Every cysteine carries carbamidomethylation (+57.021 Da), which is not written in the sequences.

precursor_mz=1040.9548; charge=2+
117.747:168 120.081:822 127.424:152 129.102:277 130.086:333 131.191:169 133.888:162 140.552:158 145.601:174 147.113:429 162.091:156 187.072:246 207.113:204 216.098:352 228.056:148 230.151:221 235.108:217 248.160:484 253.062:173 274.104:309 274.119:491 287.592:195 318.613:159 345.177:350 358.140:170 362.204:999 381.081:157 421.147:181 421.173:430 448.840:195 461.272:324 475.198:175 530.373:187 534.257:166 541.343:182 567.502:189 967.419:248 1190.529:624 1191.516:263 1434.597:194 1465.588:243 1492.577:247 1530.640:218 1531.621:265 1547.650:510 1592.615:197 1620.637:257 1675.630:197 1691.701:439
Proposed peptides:
  FSGELNNEGCFSQQVNTK with a sodium ion in place of a proton (+21.982 Da) (unlocalised): probable
Species: Bos taurus
Marked peaks:
117.747 168 unassigned
120.081 822 Imm-F
127.424 152 unassigned
129.102 277 y1-H2O
130.086 333 y1-NH3
131.191 169 unassigned
133.888 162 unassigned
140.552 158 unassigned
145.601 174 unassigned
147.113 429 y1
162.091 156 unassigned
187.072 246 int(GE)
207.113 204 a2
216.098 352 int(SQ)
228.056 148 unassigned
230.151 221 y2-H2O
235.108 217 b2
248.160 484 y2
253.062 173 unassigned
274.104 309 int(SGE)
274.119 491 b3-H2O
287.592 195 unassigned
318.613 159 unassigned
345.177 350 y3-NH3
358.140 170 unassigned
362.204 999 y3
381.081 157 unassigned
421.147 181 unassigned
421.173 430 b4
448.840 195 unassigned
461.272 324 y4
475.198 175 unassigned
530.373 187 unassigned
534.257 166 b5
541.343 182 unassigned
567.502 189 unassigned
967.419 248 y17 2+
1190.529 624 unassigned
1191.516 263 unassigned
1434.597 194 unassigned
1465.588 243 unassigned
1492.577 247 b13
1530.640 218 unassigned
1531.621 265 unassigned
1547.650 510 y13
1592.615 197 unassigned
1620.637 257 b14
1675.630 197 unassigned
1691.701 439 unassigned

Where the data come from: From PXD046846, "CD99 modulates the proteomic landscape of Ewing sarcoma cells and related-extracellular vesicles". The origin of the sample is Homo sapiens. Experimental condition: strain: TC-71; material: extracellular vesicles from cell culture medium; health: Ewing sarcoma; medium: IMDM with 10% vesicle-depleted fetal bovine serum; time: 24 h conditioning; extract: RIPA lysate, tryptic digest. Cleaved with trypsin. Acquisition was done on Q Exactive.